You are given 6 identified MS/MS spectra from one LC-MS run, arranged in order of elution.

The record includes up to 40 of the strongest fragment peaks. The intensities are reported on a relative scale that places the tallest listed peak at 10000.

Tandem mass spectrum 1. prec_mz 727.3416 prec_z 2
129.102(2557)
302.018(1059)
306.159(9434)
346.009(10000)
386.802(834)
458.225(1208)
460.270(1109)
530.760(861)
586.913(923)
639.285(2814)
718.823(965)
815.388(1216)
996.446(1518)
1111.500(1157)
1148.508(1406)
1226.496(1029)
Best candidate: KVDDNKDAFDMR
Probability correct: 90%
Error: +1.3 ppm; From protein: N-terminal acetyltransferase B complex catalytic subunit NAT3 (NAT3, Q06504); Precursor neutral mass: 1452.669 Da
Ions assigned: 306.159 -> y2+ | 458.225 -> b4+ | 639.285 -> y5+ | 718.823 -> parent-NH3++ | 815.388 -> b7+ | 996.446 -> y8+ | 1111.500 -> y9+ | 1148.508 -> b10+ | 1226.496 -> y10+

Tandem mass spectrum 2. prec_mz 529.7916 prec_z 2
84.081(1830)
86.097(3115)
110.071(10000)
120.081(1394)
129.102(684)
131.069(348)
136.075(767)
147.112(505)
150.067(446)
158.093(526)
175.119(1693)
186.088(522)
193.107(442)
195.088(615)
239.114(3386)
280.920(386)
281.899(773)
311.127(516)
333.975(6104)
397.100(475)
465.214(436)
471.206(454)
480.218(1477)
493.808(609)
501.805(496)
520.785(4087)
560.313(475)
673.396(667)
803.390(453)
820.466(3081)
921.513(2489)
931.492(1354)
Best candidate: HTFLSQVAR
Probability correct: 99%
Error: +1.7 ppm; From protein: Serine/threonine-protein kinase PKH2 (PKH2, Q12236); Precursor neutral mass: 1057.569 Da
Ions assigned: 86.097 -> immonium L/I | 110.071 -> immonium H | 120.081 -> immonium F | 158.093 -> y1-NH3+ | 175.119 -> y1+ | 239.114 -> b2+ | 520.785 -> parent-H2O++ | 560.313 -> y5+ | 673.396 -> y6+ | 820.466 -> y7+ | 921.513 -> y8+

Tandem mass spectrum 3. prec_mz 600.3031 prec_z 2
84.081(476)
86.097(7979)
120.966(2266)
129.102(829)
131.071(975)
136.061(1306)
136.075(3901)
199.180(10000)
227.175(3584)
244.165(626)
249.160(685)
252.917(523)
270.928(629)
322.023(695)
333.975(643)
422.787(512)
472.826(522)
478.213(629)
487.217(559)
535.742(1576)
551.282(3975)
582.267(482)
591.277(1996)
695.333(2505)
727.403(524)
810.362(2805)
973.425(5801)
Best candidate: LLYDGSPGYSK
Probability correct: 90%
Error: +3.9 ppm; From protein: U1 small nuclear ribonucleoprotein C (YHC1, Q05900); Precursor neutral mass: 1198.592 Da
Ions assigned: 84.081 -> immonium K-NH3 | 86.097 -> immonium L/I | 129.102 -> y1-H2O+ | 136.075 -> immonium Y | 199.180 -> a2+ | 227.175 -> b2+ | 478.213 -> y9-H2O++ | 487.217 -> y9++ | 551.282 -> y5+ | 695.333 -> y7+ | 810.362 -> y8+ | 973.425 -> y9+

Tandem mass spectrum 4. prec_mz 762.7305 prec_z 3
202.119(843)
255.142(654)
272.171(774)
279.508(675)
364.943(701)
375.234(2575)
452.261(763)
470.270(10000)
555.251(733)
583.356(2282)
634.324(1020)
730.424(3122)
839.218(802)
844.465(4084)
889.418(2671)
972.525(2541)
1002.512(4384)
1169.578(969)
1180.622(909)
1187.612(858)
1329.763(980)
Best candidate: KTSQSLEDLPSQQNFIPTPR
Probability correct: 90%
Error: +2.0 ppm; From protein: BEM1-interacting protein 2 (BOI2, P39969); Precursor neutral mass: 2285.170 Da
Ions assigned: 255.142 -> y2-NH3+ | 272.171 -> y2+ | 452.261 -> y4-H2O+ | 470.270 -> y4+ | 555.251 -> internal PSQQN | 583.356 -> y5+ | 634.324 -> y11-NH3++ | 730.424 -> y6+ | 844.465 -> y7+ | 889.418 -> b8+ | 972.525 -> y8+ | 1002.512 -> b9+ | 1169.578 -> b11-NH3+ | 1187.612 -> y10+

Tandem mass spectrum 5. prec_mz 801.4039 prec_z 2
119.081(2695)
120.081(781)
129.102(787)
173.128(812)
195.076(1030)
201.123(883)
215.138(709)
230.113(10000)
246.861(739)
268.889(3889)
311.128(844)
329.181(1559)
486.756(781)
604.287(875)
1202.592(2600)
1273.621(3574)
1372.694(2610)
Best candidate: TQVADIQELDNDLK
Probability correct: 90%
Error: -0.7 ppm; From protein: ATP-dependent helicase SGS1 (SGS1, P35187); Precursor neutral mass: 1600.793 Da
Ions assigned: 129.102 -> y1-H2O+ | 230.113 -> b2+ | 329.181 -> b3+ | 604.287 -> y5+ | 1202.592 -> y10+ | 1273.621 -> y11+ | 1372.694 -> y12+

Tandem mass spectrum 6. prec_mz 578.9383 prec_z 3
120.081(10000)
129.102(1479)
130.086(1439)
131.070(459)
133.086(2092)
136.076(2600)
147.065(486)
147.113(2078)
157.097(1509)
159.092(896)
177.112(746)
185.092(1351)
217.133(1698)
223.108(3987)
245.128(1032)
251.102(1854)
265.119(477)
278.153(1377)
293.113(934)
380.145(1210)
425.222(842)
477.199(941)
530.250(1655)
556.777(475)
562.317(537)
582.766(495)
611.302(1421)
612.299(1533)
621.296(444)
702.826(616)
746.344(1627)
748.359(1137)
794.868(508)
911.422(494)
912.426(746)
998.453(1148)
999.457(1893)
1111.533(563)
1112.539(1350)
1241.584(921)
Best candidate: FPSYELSYHWFMK
Probability correct: 99%
Error: +1.1 ppm; From protein: N-terminal acetyltransferase B complex subunit MDM20 (MDM20, Q12387); Precursor neutral mass: 1733.793 Da
Ions assigned: 120.081 -> immonium F | 129.102 -> y1-H2O+ | 130.086 -> y1-NH3+ | 136.076 -> immonium Y | 147.113 -> y1+ | 157.097 -> internal PS-CO | 159.092 -> immonium W | 185.092 -> internal PS | 217.133 -> a2+ | 223.108 -> internal SY-CO | 245.128 -> b2+ | 251.102 -> internal SY | 265.119 -> internal YE-CO | 278.153 -> y2+ | 293.113 -> internal YE | 380.145 -> internal SYE | 425.222 -> y3+ | 477.199 -> internal PSYE | 611.302 -> y4+ | 748.359 -> y5+ | 911.422 -> y6+ | 998.453 -> y7+ | 1111.533 -> y8+

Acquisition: The sample analysed here came from Saccharomyces cerevisiae. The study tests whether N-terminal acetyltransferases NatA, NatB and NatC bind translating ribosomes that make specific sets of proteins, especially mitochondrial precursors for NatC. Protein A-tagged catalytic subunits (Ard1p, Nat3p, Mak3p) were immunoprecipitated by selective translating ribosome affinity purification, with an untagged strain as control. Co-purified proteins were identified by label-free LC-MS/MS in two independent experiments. Recorded for this sample: strain: BY4741; material: cells; genotype: NAT3-protein A tagged; treatment: bait Nat3p (NatB); extract: IgG affinity purification of translating ribosomes (sel-TRAP). Digestion: trypsin. The spectra come from Q Exactive, and fragmentation was by HCD.